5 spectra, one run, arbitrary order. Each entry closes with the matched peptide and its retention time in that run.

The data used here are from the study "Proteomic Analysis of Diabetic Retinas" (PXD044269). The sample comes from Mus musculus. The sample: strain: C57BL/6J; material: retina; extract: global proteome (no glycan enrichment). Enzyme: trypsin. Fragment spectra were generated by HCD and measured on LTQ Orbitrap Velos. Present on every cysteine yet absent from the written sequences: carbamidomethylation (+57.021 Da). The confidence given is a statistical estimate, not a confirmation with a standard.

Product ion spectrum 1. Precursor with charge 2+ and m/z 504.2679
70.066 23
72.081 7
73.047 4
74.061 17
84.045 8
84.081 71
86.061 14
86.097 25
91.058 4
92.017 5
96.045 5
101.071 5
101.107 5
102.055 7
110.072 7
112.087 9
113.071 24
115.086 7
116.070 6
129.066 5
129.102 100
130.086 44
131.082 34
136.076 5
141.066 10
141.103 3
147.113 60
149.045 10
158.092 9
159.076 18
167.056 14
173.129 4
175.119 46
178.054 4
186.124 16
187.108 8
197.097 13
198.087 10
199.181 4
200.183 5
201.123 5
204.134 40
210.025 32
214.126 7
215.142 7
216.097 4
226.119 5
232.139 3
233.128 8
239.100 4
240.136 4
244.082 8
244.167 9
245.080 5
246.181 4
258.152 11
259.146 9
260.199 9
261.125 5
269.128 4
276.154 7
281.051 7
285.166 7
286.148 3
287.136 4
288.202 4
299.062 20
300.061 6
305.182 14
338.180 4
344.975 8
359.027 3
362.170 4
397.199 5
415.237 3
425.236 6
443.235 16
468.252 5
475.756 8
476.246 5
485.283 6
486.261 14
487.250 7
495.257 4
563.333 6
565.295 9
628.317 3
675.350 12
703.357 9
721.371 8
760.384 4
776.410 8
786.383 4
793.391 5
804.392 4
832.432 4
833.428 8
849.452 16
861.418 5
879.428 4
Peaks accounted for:
| m/z | ion |
|---|---|
| 70.066 | imm(P) |
| 74.061 | imm(T) |
| 84.081 | imm(K-NH3) |
| 101.107 | imm(K) |
| 112.087 | imm(R-NH3) |
| 129.102 | y1-H2O+ |
| 130.086 | y1-NH3+ |
| 131.082 | a2+ |
| 136.076 | imm(Y) |
| 141.066 | b2-H2O+ |
| 147.113 | y1+ |
| 159.076 | b2+ |
| 186.124 | y2-H2O+ |
| 187.108 | y2-NH3+ |
| 198.087 | b3-H2O+ |
| 204.134 | y2+ |
| 216.097 | b3+ |
| 269.128 | b4-H2O+ |
| 285.166 | GAR internal |
| 287.136 | b4+ |
| 305.182 | y3+ |
| 362.170 | PYT internal |
| 425.236 | y8++ |
| 443.235 | b5+ |
| 468.252 | y4+ |
| 475.756 | y9++ |
| 495.257 | prec-H2O++ |
| 565.295 | y5+ |
| 703.357 | b7+ |
| 786.383 | b8-H2O+ |
| 804.392 | b8+ |
| 832.432 | y8-NH3+ |
| 833.428 | a9+ |
| 849.452 | y8+ |
| 861.418 | b9+ |
Top candidate: GTGARPYTGK
Reliability: 0.99
RT (min): 11.8

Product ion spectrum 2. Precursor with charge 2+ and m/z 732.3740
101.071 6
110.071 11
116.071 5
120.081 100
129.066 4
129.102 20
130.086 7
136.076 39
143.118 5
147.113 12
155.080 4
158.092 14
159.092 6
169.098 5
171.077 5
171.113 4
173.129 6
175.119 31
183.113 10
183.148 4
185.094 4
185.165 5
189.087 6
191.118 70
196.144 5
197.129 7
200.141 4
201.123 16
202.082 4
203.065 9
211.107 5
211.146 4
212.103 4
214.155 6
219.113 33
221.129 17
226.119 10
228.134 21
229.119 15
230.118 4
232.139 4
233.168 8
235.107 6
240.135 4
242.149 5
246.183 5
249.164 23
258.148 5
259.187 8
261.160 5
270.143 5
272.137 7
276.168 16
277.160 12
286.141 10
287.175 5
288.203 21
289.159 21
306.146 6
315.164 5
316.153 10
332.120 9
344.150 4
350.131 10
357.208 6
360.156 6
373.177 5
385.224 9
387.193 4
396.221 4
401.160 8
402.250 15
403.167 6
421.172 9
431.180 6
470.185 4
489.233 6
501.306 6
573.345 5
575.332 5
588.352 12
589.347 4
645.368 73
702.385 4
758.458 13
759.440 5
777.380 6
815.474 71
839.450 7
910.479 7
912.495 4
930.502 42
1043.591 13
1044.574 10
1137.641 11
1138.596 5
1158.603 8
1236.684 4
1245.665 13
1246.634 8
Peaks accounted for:
| m/z | ion |
|---|---|
| 120.081 | imm(F) |
| 143.118 | GI-CO internal |
| 158.092 | y1-NH3+ |
| 171.113 | GI internal |
| 175.119 | y1+ |
| 191.118 | a2+ |
| 201.123 | DL-CO internal |
| 203.065 | SD internal |
| 219.113 | b2+ |
| 228.134 | GIG internal |
| 229.119 | DL internal |
| 232.139 | y2+ |
| 235.107 | FS internal |
| 272.137 | y3-NH3+ |
| 286.141 | LDG internal |
| 289.159 | y3+ |
| 306.146 | b3+ |
| 315.164 | GIGS internal |
| 316.153 | SDL internal |
| 385.224 | y4-NH3+ |
| 402.250 | y4+ |
| 403.167 | b4-H2O+ |
| 421.172 | b4+ |
| 431.180 | SDLD internal |
| 501.306 | y5+ |
| 588.352 | y6+ |
| 645.368 | y7+ |
| 758.458 | y8+ |
| 815.474 | y9+ |
| 912.495 | y10-H2O+ |
| 930.502 | y10+ |
| 1043.591 | y11+ |
| 1158.603 | y12+ |
| 1245.665 | y13+ |
Top candidate: AFSDLDGIGSVLGGR
Reliability: 0.90
RT (min): 31.5

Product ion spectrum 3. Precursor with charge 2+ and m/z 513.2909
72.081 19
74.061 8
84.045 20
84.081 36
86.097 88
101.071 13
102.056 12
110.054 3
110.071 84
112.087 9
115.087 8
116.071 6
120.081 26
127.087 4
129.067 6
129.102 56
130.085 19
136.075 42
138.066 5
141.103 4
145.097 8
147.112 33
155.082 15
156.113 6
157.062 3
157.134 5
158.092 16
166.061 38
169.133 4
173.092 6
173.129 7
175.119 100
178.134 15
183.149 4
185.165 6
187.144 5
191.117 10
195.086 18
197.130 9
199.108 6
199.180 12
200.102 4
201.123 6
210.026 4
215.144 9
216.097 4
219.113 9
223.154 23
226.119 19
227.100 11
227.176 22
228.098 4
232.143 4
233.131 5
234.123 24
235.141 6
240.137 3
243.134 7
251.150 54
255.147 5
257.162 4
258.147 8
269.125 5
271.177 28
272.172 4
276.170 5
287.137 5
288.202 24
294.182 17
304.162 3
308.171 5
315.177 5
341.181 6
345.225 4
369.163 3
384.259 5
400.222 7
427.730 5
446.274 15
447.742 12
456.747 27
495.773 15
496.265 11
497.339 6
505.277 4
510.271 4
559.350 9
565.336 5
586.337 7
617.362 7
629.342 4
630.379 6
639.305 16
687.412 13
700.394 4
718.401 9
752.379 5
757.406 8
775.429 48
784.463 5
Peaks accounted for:
| m/z | ion |
|---|---|
| 74.061 | imm(T) |
| 84.045 | imm(E-H2O) |
| 86.097 | imm(L/I) |
| 102.056 | imm(E) |
| 110.071 | imm(H) |
| 112.087 | imm(R-NH3) |
| 158.092 | y1-NH3+ |
| 175.119 | y1+ |
| 223.154 | a2+ |
| 251.150 | b2+ |
| 287.137 | y2-NH3+ |
| 304.162 | y2+ |
| 308.171 | b3+ |
| 400.222 | y3-NH3+ |
| 447.742 | y8-H2O++ |
| 456.747 | y8++ |
| 617.362 | y5+ |
| 700.394 | y6-H2O+ |
| 718.401 | y6+ |
| 775.429 | y7+ |
Top candidate: LHGTSILER
Reliability: 0.99
RT (min): 16.2

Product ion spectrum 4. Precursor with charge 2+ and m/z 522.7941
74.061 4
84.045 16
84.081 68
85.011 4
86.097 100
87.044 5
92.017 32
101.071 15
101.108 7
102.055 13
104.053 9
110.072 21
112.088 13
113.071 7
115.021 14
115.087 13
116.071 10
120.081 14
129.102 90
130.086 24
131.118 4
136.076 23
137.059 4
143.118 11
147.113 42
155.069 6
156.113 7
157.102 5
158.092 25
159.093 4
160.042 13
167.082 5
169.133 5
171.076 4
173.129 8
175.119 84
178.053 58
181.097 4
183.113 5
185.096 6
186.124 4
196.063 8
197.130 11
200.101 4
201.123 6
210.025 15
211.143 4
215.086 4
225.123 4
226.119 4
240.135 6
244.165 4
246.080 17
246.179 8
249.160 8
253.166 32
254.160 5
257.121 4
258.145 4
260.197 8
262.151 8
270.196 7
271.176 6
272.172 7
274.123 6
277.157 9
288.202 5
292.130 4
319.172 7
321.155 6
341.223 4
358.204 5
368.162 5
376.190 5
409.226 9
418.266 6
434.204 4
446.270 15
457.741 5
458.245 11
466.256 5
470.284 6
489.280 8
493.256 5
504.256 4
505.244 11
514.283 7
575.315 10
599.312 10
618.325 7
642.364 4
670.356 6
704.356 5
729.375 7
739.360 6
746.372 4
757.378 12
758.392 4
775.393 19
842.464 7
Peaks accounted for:
| m/z | ion |
|---|---|
| 84.045 | imm(E-H2O) |
| 86.097 | imm(L/I) |
| 102.055 | imm(E) |
| 112.088 | imm(R-NH3) |
| 158.092 | y1-NH3+ |
| 159.093 | y1-NH3+ M+1 |
| 175.119 | y1+ |
| 253.166 | b2-NH3+ |
| 270.196 | b2+ |
| 271.176 | y2-NH3+ |
| 288.202 | y2+ |
| 341.223 | b3+ |
| 358.204 | y3-NH3+ |
| 446.270 | y4+ |
| 457.741 | y8-NH3++ |
| 466.256 | y8++ |
| 514.283 | prec-NH3++ |
| 575.315 | y5+ |
| 599.312 | b5+ |
| 670.356 | b6+ |
| 704.356 | y6+ |
| 739.360 | b7-H2O+ |
| 757.378 | b7+ |
| 775.393 | y7+ |
Top candidate: LRAEEASLR
Reliability: 0.99
RT (min): 13.9

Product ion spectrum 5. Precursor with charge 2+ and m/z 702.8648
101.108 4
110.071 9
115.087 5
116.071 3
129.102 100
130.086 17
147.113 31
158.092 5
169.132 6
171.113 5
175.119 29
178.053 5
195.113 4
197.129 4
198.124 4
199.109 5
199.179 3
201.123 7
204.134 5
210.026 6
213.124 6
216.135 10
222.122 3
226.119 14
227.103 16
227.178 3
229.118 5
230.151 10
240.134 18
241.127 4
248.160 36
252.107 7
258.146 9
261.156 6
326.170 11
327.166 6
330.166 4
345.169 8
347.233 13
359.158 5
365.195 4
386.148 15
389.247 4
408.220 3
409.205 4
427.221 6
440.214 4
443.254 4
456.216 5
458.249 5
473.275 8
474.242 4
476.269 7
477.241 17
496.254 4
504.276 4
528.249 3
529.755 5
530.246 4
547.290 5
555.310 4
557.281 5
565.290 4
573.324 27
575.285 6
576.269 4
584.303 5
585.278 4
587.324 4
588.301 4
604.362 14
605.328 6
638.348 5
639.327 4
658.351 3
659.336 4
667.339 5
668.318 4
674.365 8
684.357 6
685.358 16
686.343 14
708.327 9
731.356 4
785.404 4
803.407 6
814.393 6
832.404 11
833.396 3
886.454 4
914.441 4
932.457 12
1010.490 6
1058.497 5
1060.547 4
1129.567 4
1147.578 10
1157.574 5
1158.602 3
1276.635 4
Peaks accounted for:
| m/z | ion |
|---|---|
| 101.108 | a1+ |
| 129.102 | y1-H2O+ |
| 130.086 | y1-NH3+ |
| 147.113 | y1+ |
| 230.151 | a2+ |
| 240.134 | b2-H2O+ |
| 248.160 | y2+ |
| 258.146 | b2+ |
| 326.170 | PEV internal |
| 327.166 | b3-H2O+ |
| 330.166 | EVT internal |
| 347.233 | y3+ |
| 427.221 | TPEV internal |
| 473.275 | b4+ |
| 476.269 | y4+ |
| 529.755 | b9++ |
| 555.310 | y5-H2O+ |
| 565.290 | y10-H2O++ |
| 573.324 | y5+ |
| 584.303 | b5-H2O+ |
| 585.278 | b5-NH3+ |
| 674.365 | y6+ |
| 731.356 | b6+ |
| 785.404 | y7-H2O+ |
| 803.407 | y7+ |
| 814.393 | b7-H2O+ |
| 832.404 | b7+ |
| 914.441 | y8-H2O+ |
| 932.457 | y8+ |
| 1058.497 | b9+ |
| 1060.547 | y9+ |
| 1129.567 | y10-H2O+ |
| 1147.578 | y10+ |
| 1157.574 | b10+ |
| 1276.635 | y11+ |
Top candidate: KESKEETPEVTK
Reliability: 0.99
RT (min): 12.1